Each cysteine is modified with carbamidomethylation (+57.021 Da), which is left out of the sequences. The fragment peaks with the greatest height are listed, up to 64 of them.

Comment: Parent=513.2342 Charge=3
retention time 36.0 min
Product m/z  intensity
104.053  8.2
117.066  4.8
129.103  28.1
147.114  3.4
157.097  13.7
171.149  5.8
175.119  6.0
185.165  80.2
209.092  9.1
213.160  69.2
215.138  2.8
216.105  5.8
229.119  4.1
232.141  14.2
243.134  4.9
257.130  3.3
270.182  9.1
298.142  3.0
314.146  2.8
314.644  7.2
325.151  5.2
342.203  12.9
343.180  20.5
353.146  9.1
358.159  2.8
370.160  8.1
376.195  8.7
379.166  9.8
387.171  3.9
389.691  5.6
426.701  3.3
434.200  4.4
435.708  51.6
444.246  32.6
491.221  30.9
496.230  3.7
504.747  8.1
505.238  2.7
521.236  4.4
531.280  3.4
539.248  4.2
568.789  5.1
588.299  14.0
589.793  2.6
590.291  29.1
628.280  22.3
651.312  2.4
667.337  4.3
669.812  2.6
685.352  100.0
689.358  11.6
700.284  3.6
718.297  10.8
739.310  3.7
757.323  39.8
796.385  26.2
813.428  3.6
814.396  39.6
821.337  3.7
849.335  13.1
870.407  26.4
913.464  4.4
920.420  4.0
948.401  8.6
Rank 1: DRQGCTMVVGSDGR (confidence 99%)
Calculated monoisotopic mass: 1536.6773 Da
Precursor mass error: +2.2 ppm
Share of listed intensity explained: 17%
Taxon: Mus musculus
Observed mass: 1536.681 Da
Assigned peaks: 104.05 (immonium M), 175.12 (y1), 209.09 (y4-NH3++), 232.14 (y2), 434.20 (y4), 491.22 (y5), 590.29 (y6), 689.36 (y7), 700.28 (b6-H2O), 718.30 (b6), 821.34 (a7), 849.34 (b7), 948.40 (b8)
Another precursor seems to contribute: LVEPGSPAEK (2+, m/z 513.78): 147.11 (y1), 213.16 (b2), 342.20 (b3), 444.25 (y4), 531.28 (y5), 588.30 (y6), 685.35 (y7), 814.40 (y8), 913.46 (y9)

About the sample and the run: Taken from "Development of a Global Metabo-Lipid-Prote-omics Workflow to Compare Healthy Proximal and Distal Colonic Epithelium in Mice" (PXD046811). Sample from Mus musculus. Sample conditions: genotype: wild type; health: healthy. The digest was prepared with trypsin. Fragmentation was carried out by HCD, with Q Exactive HF-X as the instrument.